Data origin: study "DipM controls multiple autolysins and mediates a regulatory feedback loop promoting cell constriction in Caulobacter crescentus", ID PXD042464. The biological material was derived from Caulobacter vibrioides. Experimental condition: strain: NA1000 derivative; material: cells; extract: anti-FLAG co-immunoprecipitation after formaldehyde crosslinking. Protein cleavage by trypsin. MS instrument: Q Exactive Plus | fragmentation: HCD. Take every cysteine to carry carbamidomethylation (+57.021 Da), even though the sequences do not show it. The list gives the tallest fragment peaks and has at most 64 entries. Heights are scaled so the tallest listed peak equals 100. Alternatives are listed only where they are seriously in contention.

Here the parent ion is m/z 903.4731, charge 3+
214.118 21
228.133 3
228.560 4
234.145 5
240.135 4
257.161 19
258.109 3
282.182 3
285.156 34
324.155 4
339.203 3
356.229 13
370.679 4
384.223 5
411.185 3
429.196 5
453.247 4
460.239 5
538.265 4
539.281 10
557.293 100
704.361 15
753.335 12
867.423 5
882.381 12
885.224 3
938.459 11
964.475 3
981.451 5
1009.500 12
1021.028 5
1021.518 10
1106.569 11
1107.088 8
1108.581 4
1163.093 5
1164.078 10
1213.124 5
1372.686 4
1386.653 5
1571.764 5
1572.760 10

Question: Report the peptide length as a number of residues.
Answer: 27 residues in total.

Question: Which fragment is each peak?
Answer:
- 234.145: y2 +SK
- 460.239: y4 +PE
- 557.293: y5 +P
- 704.361: y6 +F
- 867.423: y7 +Y
- 938.459: y8 +A
- 1009.500: y9 +A
- 1108.581: y10 +V
- 1386.653: y12 +DY
- 1571.764: y14 +GK
- 964.475: y18 2+
- 1021.028: y19 2+ +L
- 1163.093: y22 2+ +NGL
- 214.118: b3 +GVG
- 285.156: b4 +A
- 384.223: b5 +V
- 539.281: y5-H2O
- 538.265: b7-NH3
- 1021.518: b12-NH3
- 257.161: a4
- 356.229: a5
- 228.133: int. VGA
- 258.109: int. GEA
- 324.155: int. PPE
- 411.185: int. PPES

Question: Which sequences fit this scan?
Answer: GVGAVNGLLGEAVGKDYVAAYFPPESK (confident, 99%)
Apparently also in the isolation window: AMDKVGNEGVITVEEAKTAETELDVVEGMQFDR (4+, m/z 903.44): y6 753.335, y7 882.381, y8 981.451, b15 1572.760